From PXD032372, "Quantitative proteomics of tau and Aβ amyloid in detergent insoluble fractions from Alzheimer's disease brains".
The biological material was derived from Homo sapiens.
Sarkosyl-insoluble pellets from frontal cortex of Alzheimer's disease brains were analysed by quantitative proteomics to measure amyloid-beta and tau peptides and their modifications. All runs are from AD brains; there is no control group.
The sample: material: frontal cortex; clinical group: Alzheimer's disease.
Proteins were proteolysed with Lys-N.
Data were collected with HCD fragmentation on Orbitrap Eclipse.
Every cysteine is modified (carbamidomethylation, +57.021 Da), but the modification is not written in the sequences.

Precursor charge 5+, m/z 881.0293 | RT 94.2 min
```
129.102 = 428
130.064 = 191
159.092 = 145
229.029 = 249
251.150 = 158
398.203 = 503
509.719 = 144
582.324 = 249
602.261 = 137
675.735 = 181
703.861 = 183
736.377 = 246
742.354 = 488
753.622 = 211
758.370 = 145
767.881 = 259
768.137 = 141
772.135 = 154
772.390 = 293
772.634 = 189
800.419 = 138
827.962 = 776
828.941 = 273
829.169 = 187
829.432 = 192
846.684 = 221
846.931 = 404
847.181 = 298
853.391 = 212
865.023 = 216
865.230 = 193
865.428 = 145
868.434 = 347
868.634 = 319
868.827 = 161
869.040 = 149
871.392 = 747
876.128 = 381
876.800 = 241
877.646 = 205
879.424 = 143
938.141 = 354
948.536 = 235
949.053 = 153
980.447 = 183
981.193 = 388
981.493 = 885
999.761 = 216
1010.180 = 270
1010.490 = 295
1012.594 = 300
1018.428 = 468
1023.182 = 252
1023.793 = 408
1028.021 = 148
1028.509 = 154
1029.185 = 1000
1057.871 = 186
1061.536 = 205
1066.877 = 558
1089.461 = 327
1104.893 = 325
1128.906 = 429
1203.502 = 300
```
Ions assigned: imm. W = 159.092; internal-LH = 251.150; y3 = 398.203; y8(2+) = 509.719; y5 = 582.324; y10(2+) = 602.261; y6 = 742.354; b14(2+) = 827.962; y7-H2O = 853.391; y7 = 871.392; b22(3+) = 876.128; b23(3+) = 938.141; b16(2+) = 948.536; b25(3+) = 1010.180; b17(2+) = 1012.594; y8 = 1018.428; b26(3+) = 1029.185; b27(3+) = 1066.877; y9 = 1089.461; b28(3+) = 1104.893; y10 = 1203.502
Likeliest peptide: KLQNQRGGRIFLQDIKKPDCDDWESGLNAM(ox)ECALHLE
How sure: 0.90
Alternative assignments: nothing close
Molecular formula: C187H298N56O61S3
Theoretical neutral mass: 4400.1100 Da
Error: +0.0 ppm
Explained intensity: 43%
Backbone bonds with an ion: 14 of 36
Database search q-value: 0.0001
Protein match: Ferritin heavy chain (FTH1, P02794)
Measured neutral mass: 4400.110 Da